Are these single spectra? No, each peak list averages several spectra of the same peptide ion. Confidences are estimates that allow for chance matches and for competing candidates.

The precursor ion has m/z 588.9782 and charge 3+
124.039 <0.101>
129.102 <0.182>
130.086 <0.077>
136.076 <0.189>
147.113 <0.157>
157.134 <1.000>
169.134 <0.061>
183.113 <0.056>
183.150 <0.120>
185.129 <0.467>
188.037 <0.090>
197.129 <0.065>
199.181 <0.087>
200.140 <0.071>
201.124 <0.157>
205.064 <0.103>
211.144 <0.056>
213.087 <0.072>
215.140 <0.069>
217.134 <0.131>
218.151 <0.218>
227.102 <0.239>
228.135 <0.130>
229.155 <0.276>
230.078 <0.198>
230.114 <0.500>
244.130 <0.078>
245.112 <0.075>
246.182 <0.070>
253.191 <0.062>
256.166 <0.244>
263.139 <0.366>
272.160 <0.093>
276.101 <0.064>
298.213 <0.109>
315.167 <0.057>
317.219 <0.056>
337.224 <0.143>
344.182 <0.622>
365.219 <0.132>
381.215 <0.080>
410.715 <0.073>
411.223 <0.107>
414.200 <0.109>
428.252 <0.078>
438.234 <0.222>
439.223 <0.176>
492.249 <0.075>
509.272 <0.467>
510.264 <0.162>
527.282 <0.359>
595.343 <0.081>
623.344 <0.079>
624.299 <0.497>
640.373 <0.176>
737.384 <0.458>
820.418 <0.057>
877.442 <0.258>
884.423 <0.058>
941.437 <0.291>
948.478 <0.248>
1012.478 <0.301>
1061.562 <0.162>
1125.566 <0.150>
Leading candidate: AIINDILAGM[+15.9949]LDAGYAK, secure
Chemical formula: C78H129N19O25S
Calculated mass: 1763.9128 Da
Matched intensity: 60%
What each peak is: [(129.102, "y1-H2O"), (130.086, "y1-NH3"), (136.076, "imm. Y"), (147.113, "y1"), (157.134, "a2"), (185.129, "b2"), (200.140, "y2-H2O"), (201.124, "y2-NH3"), (205.064, "internal-GM[+15.9949]"), (218.151, "y2"), (228.135, "internal-IN"), (230.078, "internal-ND"), (276.101, "internal-AGM[+15.9949]"), (298.213, "b3"), (381.215, "y3"), (438.234, "y4"), (492.249, "y5-NH3"), (509.272, "y5"), (527.282, "b5"), (623.344, "b6-NH3"), (624.299, "y6"), (640.373, "b6"), (737.384, "y7"), (820.418, "y8-CH4SO"), (877.442, "y9-CH4SO"), (884.423, "y8"), (941.437, "y9"), (948.478, "y10-CH4SO"), (1012.478, "y10"), (1061.562, "y11-CH4SO"), (1125.566, "y11")]

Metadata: Sampled organism(s): Escherichia coli. Fragmented by HCD.